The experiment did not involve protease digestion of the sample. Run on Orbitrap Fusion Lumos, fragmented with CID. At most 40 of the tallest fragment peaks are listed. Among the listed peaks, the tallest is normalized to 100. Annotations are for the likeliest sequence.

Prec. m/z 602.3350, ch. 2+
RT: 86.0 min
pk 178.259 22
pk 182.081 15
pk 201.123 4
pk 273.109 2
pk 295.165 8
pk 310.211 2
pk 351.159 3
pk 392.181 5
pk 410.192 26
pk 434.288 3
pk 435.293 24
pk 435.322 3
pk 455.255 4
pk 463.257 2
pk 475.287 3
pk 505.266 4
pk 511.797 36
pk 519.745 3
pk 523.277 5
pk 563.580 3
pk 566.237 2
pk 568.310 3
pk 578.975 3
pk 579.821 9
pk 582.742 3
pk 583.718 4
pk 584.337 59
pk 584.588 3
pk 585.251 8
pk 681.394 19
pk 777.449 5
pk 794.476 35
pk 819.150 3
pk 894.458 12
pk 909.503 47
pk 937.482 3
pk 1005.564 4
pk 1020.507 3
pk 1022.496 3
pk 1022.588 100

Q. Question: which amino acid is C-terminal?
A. Y, tyrosine.

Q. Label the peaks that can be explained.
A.
182.081: y1 +Y
295.165: y2 +L
410.192: y3 +D
523.277: y4 +I
894.458: y8
310.211: b3 +LPV
568.310: b6 +SGN
681.394: b7 +L
794.476: b8 +I
909.503: b9 +D
1022.588: b10 +L
392.181: y3-H2O
505.266: y4-H2O
777.449: b8-NH3
1005.564: b10-NH3

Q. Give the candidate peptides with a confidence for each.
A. LPVSGNLIDLY - 95%

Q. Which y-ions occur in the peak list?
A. y1, y2, y3, y4 and y8.

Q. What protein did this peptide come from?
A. Microphthalmia-associated transcription factor (MITF, O75030), residues 255 to 265.

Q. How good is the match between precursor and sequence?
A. The expected m/z is 602.3346, making the error +0.6 ppm.

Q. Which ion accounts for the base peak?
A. m/z 1022.588 is identified as b10, representing the first 10 residues (LPVSGNLIDL), charge 1+.